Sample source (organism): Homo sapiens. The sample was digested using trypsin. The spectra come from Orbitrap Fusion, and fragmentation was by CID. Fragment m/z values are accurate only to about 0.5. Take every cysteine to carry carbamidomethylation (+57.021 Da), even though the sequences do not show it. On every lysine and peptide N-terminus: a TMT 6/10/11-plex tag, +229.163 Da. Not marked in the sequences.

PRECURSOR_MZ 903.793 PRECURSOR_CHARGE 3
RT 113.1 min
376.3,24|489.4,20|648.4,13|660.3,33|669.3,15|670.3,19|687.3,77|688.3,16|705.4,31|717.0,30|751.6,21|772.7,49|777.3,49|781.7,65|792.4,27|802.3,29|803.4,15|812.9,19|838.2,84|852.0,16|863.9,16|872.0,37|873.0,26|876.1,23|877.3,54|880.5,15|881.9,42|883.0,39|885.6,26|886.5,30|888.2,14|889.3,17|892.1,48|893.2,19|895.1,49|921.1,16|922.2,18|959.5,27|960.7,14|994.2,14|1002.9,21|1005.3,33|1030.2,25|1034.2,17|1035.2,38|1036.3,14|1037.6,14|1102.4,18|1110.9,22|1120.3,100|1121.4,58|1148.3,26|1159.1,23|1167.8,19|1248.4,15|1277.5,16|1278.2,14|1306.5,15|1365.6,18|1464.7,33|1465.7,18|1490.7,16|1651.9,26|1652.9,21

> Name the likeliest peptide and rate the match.
LDSDFNISSHSELENSSELK
Conf.: near certain, 99%

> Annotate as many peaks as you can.
y13++ or b13++ (838.2), b12++ (781.7), y14++ (895.1), b4 (660.3), y4 (705.4), b11++ (717.0), b15++ (959.5), y5 (792.4), y1 (376.3), b18++ (1110.9), y11++ or y18+++ (751.6), b16++ (1002.9), y2 (489.4), b19++ (1167.8), b18-NH3++ or b18-H2O++ (1102.4), y6-NH3 (889.3), y9 (1277.5), b17-H2O++ (1037.6)

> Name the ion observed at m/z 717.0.
The ion observed at m/z 717.0 is b11++. It represents the first 11 residues (LDSDFNISSHS), charge 2+.

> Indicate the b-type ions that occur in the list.
b4, b11, b12, b15, b16, b18 and b19.